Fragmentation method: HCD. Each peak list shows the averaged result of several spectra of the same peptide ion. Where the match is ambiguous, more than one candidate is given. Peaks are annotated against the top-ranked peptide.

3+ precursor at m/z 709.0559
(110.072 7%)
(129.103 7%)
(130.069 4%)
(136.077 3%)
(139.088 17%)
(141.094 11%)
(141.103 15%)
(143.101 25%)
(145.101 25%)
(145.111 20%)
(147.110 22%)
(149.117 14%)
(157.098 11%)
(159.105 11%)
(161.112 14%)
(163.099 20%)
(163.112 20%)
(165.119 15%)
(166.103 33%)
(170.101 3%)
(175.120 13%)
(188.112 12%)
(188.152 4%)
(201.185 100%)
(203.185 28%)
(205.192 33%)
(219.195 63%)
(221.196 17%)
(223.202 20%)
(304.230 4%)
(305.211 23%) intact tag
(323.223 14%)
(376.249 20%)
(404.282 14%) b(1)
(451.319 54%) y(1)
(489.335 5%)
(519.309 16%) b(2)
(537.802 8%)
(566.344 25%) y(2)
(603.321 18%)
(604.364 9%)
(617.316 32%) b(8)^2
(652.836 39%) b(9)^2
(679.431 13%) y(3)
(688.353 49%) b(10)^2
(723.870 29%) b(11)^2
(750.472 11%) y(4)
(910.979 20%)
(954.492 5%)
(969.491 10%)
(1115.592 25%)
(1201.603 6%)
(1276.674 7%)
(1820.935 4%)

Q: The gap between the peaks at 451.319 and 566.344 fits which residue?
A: A gap of 115.025 fits aspartate (D), residue mass 115.027.

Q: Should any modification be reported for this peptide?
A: Yes. On the peptide: an iTRAQ 8-plex tag on the N-terminus, carbamidomethylation on C8 and an iTRAQ 8-plex tag on K14.

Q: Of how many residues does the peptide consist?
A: Residue count: 14.

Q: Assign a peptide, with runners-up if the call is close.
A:
1) [+304.2054]-VDRPTAEC[+57.0215]AAALDK[+304.2054] - 99%

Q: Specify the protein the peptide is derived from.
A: Uncharacterized lipoprotein YedD (yedD, P31063), residues 116 to 129.

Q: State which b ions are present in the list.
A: b1, b2, b8, b9, b10 and b11.

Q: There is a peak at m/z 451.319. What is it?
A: The ion y(1) accounts for m/z 451.319: the last residue (K), charge 1+.

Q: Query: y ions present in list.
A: y1, y2, y3 and y4.